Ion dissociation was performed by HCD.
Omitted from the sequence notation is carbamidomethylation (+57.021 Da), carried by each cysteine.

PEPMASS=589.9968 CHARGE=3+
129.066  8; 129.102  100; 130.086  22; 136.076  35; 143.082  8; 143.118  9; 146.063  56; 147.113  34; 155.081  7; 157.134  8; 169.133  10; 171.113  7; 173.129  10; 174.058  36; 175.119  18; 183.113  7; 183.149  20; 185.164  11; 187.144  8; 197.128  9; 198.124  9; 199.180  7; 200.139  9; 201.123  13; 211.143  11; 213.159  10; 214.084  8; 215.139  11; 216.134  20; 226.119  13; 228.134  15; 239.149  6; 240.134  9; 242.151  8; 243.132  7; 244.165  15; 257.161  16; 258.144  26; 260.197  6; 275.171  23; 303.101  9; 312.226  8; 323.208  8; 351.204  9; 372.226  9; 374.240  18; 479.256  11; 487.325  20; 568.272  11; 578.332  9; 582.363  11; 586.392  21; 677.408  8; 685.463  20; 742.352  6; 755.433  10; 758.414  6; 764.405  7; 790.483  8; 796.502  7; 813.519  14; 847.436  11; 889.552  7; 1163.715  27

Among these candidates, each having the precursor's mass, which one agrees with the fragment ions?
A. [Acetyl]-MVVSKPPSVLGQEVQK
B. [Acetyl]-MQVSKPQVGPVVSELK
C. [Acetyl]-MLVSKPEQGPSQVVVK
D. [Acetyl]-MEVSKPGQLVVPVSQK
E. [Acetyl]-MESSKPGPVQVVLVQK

[Acetyl]-MESSKPGPVQVVLVQK (E). Matched b and y ions per candidate: 4 for A, 3 for B, 3 for C, 4 for D and 12 for E.

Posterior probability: 99%
Marked peaks: 129.102 -> y1-18 | 130.086 -> y1-17 | 146.063 -> a1 | 147.113 -> y1 | 174.058 -> b1 | 244.165 -> y4^2+ | 257.161 -> y2-18 | 258.144 -> y2-17 | 275.171 -> y2 | 303.101 -> b2 | 312.226 -> internal-VVL | 351.204 -> internal-PGPV | 374.240 -> y3 | 487.325 -> y4 | 578.332 -> internal-PGPVQV | 582.363 -> y11^2+ | 586.392 -> y5 | 685.463 -> y6 | 813.519 -> y7 | 1163.715 -> y11